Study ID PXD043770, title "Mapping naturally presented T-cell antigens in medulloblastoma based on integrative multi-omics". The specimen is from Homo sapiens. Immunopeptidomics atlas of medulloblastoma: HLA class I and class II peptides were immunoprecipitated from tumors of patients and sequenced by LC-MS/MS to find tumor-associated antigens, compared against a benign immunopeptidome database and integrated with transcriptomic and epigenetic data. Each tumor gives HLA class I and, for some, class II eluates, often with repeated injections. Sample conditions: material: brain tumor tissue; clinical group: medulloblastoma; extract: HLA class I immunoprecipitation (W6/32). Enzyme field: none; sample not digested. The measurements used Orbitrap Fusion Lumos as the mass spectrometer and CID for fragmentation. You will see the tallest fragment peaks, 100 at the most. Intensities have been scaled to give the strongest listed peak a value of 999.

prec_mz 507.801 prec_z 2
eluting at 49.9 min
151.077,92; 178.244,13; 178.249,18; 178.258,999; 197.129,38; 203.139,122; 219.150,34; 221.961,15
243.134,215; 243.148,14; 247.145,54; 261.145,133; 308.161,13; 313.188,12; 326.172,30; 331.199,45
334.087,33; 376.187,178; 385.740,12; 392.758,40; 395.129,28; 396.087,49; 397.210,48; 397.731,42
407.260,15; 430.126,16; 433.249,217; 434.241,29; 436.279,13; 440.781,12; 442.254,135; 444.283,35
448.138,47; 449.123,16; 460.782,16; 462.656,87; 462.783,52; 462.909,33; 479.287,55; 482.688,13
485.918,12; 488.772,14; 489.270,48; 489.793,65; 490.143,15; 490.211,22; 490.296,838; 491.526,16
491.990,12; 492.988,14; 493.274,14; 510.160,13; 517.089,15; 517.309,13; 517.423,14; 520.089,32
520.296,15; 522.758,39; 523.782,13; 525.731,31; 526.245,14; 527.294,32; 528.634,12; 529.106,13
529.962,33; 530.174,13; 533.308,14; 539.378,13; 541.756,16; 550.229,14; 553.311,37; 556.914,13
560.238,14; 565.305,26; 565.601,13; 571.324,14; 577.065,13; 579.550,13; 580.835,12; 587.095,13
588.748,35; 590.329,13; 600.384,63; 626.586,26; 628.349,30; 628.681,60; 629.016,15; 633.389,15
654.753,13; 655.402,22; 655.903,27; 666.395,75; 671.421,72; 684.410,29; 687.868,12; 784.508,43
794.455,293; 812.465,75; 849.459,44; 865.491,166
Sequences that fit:
- ETIARLQAL | 0.99
Chemical formula: C44H79N13O14
Calculated mass: 1013.5869 Da
Bond coverage: 7 of 8
Observed mass: 1013.587 Da
Order taken from the database: E1-T2
Explained peaks: [(794.455, "b7-H2O"), (433.249, "b8-H2O++"), (865.491, "b8-H2O"), (442.254, "b8++"), (203.139, "y2"), (666.395, "b6-H2O"), (812.465, "b7"), (671.421, "y6"), (600.384, "y5"), (397.210, "b4-H2O"), (331.199, "y3"), (784.508, "y7"), (397.731, "b7-H2O++"), (392.758, "y7++"), (553.311, "b5-H2O"), (444.283, "y4"), (326.172, "b3-H2O"), (684.410, "b6"), (571.324, "b5"), (313.188, "y3-H2O")]